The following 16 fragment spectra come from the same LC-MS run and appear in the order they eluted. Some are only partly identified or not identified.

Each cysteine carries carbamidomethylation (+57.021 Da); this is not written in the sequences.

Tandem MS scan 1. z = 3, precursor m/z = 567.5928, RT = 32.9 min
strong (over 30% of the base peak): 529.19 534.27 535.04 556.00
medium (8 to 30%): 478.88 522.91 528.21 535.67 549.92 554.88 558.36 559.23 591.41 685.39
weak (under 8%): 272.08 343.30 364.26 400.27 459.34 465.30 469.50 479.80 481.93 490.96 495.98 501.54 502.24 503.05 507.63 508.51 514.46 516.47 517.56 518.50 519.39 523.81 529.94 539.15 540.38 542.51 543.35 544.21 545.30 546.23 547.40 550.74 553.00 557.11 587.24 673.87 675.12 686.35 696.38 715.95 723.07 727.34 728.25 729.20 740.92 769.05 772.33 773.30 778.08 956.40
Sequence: QSHS[+79.9663]PQPSSPEPSKK
How sure: medium, 65%
Next best: QS[+79.9663]HSPQPSSPEPSKK (very low, 35%)
Neutral mass: 1699.757 Da
Peaks accounted for for the first candidate: 478.88: y9 2+ | 591.41: y11 2+ | 685.39: y6 | 459.34: y4 | 772.33: y7 | 956.40: y9 | 686.35: y6 isotope

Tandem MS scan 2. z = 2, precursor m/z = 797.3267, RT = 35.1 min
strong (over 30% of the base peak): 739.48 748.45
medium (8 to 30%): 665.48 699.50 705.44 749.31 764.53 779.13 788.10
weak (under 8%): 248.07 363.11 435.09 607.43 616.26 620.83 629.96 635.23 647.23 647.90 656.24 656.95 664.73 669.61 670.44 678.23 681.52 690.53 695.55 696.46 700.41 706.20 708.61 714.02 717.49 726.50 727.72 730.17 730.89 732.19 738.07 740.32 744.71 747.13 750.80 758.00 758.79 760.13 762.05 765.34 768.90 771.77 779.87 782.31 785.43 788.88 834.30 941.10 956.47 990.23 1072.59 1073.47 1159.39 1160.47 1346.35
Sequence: S[+79.9663]PAVSPSKTS[+79.9663]EDTK
How sure: low, 60%
Next best: S[+79.9663]PAVSPSKT[+79.9663]SEDTK (very low, 35%)
Neutral mass: 1592.639 Da
Peaks accounted for for the first candidate: 748.45: precursor-H3PO4 2+ | 788.10: precursor-H2O 2+ | 714.02: y13 2+ | 1159.39: y10 | 1072.59: y9 | 620.83: y11-H2O 2+ | 678.23: a7 | 1073.47: y9 isotope

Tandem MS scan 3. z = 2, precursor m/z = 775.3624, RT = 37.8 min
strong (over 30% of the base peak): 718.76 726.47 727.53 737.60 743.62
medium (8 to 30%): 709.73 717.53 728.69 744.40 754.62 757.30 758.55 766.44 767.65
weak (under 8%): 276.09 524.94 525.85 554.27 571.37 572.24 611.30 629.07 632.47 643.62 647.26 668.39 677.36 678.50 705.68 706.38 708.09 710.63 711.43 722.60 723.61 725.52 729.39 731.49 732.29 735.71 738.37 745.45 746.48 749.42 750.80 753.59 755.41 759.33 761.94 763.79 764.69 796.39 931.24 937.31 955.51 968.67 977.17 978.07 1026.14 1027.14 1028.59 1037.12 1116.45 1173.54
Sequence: unassigned
Neutral mass: 1548.710 Da

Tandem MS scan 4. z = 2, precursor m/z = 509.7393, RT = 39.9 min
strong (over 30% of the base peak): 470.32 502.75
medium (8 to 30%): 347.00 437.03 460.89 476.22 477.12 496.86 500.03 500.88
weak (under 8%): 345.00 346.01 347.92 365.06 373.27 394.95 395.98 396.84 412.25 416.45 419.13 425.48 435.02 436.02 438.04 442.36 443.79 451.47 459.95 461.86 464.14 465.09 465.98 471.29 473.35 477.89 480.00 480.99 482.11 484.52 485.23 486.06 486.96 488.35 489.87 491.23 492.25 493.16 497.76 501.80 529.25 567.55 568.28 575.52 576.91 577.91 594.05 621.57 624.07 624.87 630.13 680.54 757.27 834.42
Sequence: unknown
Neutral mass: 1017.464 Da

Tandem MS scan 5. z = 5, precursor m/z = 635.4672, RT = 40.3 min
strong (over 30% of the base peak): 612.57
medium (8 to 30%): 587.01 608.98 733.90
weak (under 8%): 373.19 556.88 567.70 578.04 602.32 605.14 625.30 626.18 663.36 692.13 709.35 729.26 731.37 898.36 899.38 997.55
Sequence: MYAM[+15.9949]LPCGGIGVDSDTVWNEM[+15.9949]QSSS[+79.9663]AVR
How sure: very low, 10%
Next best: MYAM[+15.9949]LPCGGIGVDSDTVWNEM[+15.9949]QSS[+79.9663]SAVR (very low, 10%); MYAM[+15.9949]LPCGGIGVDS[+79.9663]DTVWNEM[+15.9949]QSSSAVR (very low, 10%); MYAM[+15.9949]LPCGGIGVDSDTVWNEM[+15.9949]QS[+79.9663]SSAVR (very low, 10%)
Neutral mass: 3172.300 Da
Peaks accounted for for the first candidate: no assignments

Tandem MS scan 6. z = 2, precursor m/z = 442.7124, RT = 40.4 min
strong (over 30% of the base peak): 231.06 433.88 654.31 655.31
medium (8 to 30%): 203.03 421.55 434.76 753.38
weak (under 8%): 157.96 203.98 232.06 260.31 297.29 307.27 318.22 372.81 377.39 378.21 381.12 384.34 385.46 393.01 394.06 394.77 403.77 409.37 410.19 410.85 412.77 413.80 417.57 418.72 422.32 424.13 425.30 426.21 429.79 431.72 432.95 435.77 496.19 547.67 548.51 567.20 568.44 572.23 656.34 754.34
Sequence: MVSADAYK
How sure: medium, 70%
Next best: nothing close
Neutral mass: 883.410 Da
Peaks accounted for: 654.31: y6 | 433.88: precursor-H2O 2+ | 655.31: y6 isotope | 231.06: b2 | 203.03: a2 | 753.38: y7 | 754.34: y7 isotope | 567.20: y5

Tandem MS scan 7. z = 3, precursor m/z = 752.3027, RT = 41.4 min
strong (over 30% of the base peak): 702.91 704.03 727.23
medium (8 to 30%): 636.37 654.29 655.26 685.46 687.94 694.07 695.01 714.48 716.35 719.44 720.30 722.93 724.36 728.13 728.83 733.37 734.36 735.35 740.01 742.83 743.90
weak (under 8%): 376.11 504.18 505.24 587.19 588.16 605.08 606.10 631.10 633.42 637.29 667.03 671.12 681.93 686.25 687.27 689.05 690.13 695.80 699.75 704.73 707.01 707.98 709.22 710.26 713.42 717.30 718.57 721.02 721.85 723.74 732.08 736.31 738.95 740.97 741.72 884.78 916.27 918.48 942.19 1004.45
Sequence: not identified
Neutral mass: 2253.886 Da

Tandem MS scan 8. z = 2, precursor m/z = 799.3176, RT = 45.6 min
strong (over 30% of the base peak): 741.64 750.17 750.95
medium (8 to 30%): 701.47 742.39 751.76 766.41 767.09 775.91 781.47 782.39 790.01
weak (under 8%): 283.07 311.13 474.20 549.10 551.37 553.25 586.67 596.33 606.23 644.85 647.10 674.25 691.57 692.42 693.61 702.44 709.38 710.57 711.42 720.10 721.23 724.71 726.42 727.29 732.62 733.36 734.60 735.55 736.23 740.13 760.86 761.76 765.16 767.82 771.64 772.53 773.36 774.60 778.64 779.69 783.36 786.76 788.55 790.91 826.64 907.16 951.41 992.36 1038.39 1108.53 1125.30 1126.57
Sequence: SRS[+79.9663]PSTES[+79.9663]QLMSK
How sure: low, 40%
Next best: S[+79.9663]RSPSTES[+79.9663]QLMSK (very low, 20%); SRSPS[+79.9663]TES[+79.9663]QLMSK (very low, 10%); SRS[+79.9663]PSTESQLMS[+79.9663]K (very low, 10%)
Neutral mass: 1596.621 Da
Peaks accounted for for the first candidate: 750.17: precursor-H3PO4 2+ | 727.29: b7-H3PO4 | 773.36: y6

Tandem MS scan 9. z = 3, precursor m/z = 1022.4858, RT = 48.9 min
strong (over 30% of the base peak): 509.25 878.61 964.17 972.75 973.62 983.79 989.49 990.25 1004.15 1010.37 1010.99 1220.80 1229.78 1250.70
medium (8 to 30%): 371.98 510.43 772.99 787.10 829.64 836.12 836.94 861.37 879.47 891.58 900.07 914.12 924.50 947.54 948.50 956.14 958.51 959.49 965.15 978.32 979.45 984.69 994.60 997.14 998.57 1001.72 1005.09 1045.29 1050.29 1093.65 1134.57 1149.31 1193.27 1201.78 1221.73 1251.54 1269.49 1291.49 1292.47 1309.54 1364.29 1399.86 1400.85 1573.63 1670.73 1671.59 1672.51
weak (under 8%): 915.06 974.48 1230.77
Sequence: not identified
Neutral mass: 3064.436 Da

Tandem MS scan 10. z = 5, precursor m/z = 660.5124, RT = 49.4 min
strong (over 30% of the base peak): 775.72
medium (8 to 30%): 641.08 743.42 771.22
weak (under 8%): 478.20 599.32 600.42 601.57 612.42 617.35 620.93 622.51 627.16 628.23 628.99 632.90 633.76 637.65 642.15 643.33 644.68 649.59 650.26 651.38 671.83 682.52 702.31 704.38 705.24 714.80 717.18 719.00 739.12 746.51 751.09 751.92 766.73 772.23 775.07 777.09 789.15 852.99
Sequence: no confident match
Neutral mass: 3297.526 Da

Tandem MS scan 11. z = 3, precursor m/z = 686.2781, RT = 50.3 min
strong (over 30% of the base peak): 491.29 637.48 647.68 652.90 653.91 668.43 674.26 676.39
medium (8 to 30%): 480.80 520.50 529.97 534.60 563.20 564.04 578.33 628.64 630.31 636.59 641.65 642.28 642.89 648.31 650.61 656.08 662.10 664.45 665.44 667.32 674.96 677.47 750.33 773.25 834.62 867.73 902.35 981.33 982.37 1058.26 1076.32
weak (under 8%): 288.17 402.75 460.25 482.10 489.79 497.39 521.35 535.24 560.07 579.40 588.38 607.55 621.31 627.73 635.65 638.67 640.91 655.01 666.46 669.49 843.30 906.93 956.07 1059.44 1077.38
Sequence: KDS[+79.9663]FSQESSPSS[+79.9663]PSDLAK
How sure: low, 55%
Next best: KDSFS[+79.9663]QESSPSS[+79.9663]PSDLAK (very low, 20%); KDS[+79.9663]FSQESSPS[+79.9663]SPSDLAK (very low, 5%)
Neutral mass: 2055.812 Da
Peaks accounted for for the first candidate: 491.29: y9 2+ | 653.91: precursor-H3PO4 3+ | 981.33: y9 | 982.37: y9 isotope | 578.33: y11 2+ or b10-H2O 2+ | 1076.32: b9 | 750.33: y14 2+ | 642.89: y12 2+ | 902.35: b7 | 534.60: y10 2+ | 630.31: y6 | 773.25: b6 | 906.93: b17-H3PO4 2+ | 460.25: b4-H3PO4 | 1077.38: b9 isotope | 489.79: b9-H3PO4 2+ | 402.75: b7-H3PO4 2+

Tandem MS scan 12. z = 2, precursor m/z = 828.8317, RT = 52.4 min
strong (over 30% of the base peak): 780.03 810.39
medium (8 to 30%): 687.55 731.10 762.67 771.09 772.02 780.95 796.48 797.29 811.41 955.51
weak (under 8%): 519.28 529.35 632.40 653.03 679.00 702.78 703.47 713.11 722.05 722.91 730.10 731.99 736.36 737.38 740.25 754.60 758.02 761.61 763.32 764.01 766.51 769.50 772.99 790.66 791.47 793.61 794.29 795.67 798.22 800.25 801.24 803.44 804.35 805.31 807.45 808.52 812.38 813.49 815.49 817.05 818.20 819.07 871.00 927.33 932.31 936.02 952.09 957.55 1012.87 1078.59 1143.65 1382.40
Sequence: NAS[+79.9663]TS[+79.9663]FQELEDKK
How sure: low, 55%
Next best: NAS[+79.9663]T[+79.9663]SFQELEDKK (very low, 25%); NAST[+79.9663]S[+79.9663]FQELEDKK (very low, 10%)
Neutral mass: 1655.649 Da
Peaks accounted for for the first candidate: 780.03: precursor-H3PO4 2+ | 687.55: y11-H3PO4 2+ | 736.36: y11 2+ | 740.25: a6 | 927.33: b8-H3PO4 | 519.28: y4 | 632.40: y5 | 1382.40: b11

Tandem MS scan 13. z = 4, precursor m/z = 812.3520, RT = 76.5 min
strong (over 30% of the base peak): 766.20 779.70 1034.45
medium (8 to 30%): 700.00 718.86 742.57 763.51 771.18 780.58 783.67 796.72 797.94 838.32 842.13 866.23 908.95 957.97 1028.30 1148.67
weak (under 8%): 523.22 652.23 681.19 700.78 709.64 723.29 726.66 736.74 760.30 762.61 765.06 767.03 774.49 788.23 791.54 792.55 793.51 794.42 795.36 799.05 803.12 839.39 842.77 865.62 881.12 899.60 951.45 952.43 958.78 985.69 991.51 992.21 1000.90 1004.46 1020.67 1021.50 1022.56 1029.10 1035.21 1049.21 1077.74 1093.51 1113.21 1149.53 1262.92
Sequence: KKSEPSS[+79.9663]PDHGSS[+79.9663]AIEQDLAALDAEM[+15.9949]TQK
How sure: very low, 25%
Next best: KKSEPSS[+79.9663]PDHGS[+79.9663]SAIEQDLAALDAEM[+15.9949]TQK (very low, 20%); KKSEPS[+79.9663]S[+79.9663]PDHGSSAIEQDLAALDAEM[+15.9949]TQK (very low, 10%); KKS[+79.9663]EPSS[+79.9663]PDHGSSAIEQDLAALDAEM[+15.9949]TQK (very low, 10%)
Neutral mass: 3245.379 Da
Peaks accounted for for the first candidate: 766.20: b21 3+ | 1034.45: b28 3+ | 742.57: b20 3+ or b13 2+ | 957.97: b26 3+ | 838.32: y7 | 842.13: b23 3+ | 1148.67: b21 2+ | 908.95: b25 3+ | 771.18: b22-H3PO4 3+ | 718.86: b19 3+ | 839.39: y7 isotope | 951.45: y8 | 723.29: y6 | 652.23: y5 | 1022.56: y9 | 523.22: y4 | 1004.46: y9-H2O | 952.43: y8 isotope | 1093.51: y10

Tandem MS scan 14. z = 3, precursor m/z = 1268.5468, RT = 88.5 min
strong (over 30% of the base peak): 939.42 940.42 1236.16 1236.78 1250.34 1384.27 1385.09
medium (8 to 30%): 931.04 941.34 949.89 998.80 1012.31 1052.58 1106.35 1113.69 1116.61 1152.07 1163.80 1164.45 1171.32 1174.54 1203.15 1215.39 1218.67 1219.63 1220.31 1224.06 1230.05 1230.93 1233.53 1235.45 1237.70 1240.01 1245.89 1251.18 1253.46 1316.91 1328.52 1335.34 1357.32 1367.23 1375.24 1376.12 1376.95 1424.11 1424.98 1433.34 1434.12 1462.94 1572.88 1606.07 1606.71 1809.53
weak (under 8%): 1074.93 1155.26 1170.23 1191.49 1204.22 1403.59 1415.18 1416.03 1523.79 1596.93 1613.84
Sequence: GHDLS[+79.9663]PLASDILTNTSGS[+79.9663]MDEGDDYLPPTTPAVEK
How sure: very low, 10%
Next best: GHDLS[+79.9663]PLASDILTNTS[+79.9663]GSMDEGDDYLPPTTPAVEK (very low, 10%); GHDLSPLASDILTNTS[+79.9663]GS[+79.9663]MDEGDDYLPPTTPAVEK (very low, 5%); GHDLS[+79.9663]PLAS[+79.9663]DILTNTSGSMDEGDDYLPPTTPAVEK (very low, 5%)
Neutral mass: 3802.619 Da
Peaks accounted for for the first candidate: 939.42: y9 or y17 2+ | 1384.27: b26-H3PO4 2+ | 1236.16: precursor-H3PO4 3+ | 1424.11: y26 2+ or b26-H2O 2+ | 1433.34: b26 2+ | 1052.58: y10 | 1253.46: y23 2+ | 1613.84: y15-H2O

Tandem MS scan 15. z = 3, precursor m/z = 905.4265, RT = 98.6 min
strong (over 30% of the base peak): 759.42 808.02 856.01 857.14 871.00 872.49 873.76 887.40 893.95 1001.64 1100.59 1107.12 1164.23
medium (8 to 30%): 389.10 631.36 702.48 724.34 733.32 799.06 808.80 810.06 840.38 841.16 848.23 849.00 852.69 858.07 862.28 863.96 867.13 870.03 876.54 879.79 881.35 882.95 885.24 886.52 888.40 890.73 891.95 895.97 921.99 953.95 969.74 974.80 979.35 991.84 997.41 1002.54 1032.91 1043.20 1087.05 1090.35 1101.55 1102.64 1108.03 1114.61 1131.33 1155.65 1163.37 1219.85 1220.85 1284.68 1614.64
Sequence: LSNGS[+79.9663]IDSTDDTSQIVELQELLEK
How sure: very low, 35%
Next best: LS[+79.9663]NGSIDSTDDTSQIVELQELLEK (very low, 30%); LSNGSIDS[+79.9663]TDDTSQIVELQELLEK (very low, 15%)
Neutral mass: 2713.258 Da
Peaks accounted for for the first candidate: 872.49: y7 | 808.02: b15 2+ | 1100.59: y9 | 1001.64: y8 | 759.42: y6 | 1107.12: b20 2+ | 1002.54: y8 isotope | 631.36: y5 | 389.10: y3 | 1114.61: b21-H3PO4 2+ | 974.80: y17 2+ | 1284.68: b23 2+ | 1101.55: y9 isotope | 921.99: b17 2+ or y16-H2O 2+ | 799.06: b15-H2O 2+ | 702.48: b14-H3PO4 2+ | 1614.64: b15

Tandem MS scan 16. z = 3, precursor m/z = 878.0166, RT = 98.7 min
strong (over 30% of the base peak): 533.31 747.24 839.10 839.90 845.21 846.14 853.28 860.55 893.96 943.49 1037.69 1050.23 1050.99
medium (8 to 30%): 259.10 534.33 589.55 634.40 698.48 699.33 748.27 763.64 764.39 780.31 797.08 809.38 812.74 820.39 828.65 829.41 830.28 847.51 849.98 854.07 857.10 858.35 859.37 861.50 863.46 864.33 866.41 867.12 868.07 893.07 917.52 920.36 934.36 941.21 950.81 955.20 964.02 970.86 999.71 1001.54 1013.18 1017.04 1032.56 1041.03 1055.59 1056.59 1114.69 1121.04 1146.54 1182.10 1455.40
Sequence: YVEDTDGS[+79.9663]S[+79.9663]PEDLM[+15.9949]AVLTGAEEK
How sure: fairly high, 95%
Next best: nothing close
Formula: C103H164N24O50P2S; Precursor mass error: +2.1 ppm; Share of listed intensity explained: 33%; Neutral mass: 2631.028 Da; Order not shown by the fragments: Y1-E3, D4-T5, D6-G7, S8-D12, L13-M14, G19-A20, E21-K23
Peaks accounted for: 943.49: b16 2+ | 747.24: y7 | 533.31: y5 | 1050.23: b18 2+ | 893.96: b15 2+ | 634.40: y6 | 829.41: y8-NH3 | 1114.69: b20 2+ | 748.27: y7 isotope | 917.52: y9 | 809.38: b14-H3PO4 2+ | 1001.54: b18-H3PO4 2+ | 780.31: b7 | 1013.18: y18 2+ | 964.02: y18-H3PO4 2+ | 589.55: y11 2+ | 259.10: y2-NH3 | 1121.04: y20 2+ | 534.33: y5 isotope | 934.36: b16-H2O 2+ | 1455.40: b12

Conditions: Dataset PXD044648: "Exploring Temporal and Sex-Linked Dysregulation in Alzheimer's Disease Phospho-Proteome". Sample from Mus musculus. Conditions of this sample: material: hippocampus; time: 9 months of age; extract: TiO2-enriched phosphopeptides. Proteins were cut into peptides with trypsin. For these measurements the instrument was LTQ Orbitrap Elite and fragmentation was done by CID. Fragment tolerance: 0.5 m/z.